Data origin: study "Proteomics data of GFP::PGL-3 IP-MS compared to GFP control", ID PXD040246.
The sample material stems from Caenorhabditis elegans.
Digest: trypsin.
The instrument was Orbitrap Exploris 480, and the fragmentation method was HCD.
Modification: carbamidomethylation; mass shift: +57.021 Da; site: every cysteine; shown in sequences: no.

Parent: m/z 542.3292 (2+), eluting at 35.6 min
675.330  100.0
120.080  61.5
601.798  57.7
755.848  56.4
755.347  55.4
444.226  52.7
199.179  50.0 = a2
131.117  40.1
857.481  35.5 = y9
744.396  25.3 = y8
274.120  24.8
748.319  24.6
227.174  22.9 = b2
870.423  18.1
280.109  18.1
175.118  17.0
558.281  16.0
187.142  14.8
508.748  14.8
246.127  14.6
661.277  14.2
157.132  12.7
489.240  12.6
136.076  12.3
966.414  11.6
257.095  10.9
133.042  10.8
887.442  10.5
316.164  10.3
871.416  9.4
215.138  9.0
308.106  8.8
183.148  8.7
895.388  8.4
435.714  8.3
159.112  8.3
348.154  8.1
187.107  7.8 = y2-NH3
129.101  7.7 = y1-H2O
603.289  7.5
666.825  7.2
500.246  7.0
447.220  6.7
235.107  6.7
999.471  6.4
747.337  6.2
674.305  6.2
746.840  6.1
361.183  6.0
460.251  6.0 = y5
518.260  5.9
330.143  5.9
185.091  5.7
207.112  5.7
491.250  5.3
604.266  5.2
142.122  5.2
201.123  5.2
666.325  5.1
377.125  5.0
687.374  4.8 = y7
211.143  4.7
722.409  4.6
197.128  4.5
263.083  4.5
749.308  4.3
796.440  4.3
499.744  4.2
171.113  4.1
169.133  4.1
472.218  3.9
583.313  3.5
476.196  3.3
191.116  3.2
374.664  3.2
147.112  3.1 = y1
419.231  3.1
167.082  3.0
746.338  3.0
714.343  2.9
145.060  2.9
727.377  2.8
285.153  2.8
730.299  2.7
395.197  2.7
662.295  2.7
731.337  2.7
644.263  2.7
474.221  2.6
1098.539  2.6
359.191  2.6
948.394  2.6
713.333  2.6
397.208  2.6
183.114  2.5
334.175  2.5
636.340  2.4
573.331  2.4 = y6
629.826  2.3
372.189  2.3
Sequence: LIIGNINAAGK
Match confidence: 0.90
Not ruled out: -
Chemical formula: C48H86N14O14
Precursor error: -0.9 ppm
Share of listed intensity explained: 14%
Protein: Exocyst component Exo84 C-terminal domain-containing protein (exoc-8, Q95Q35)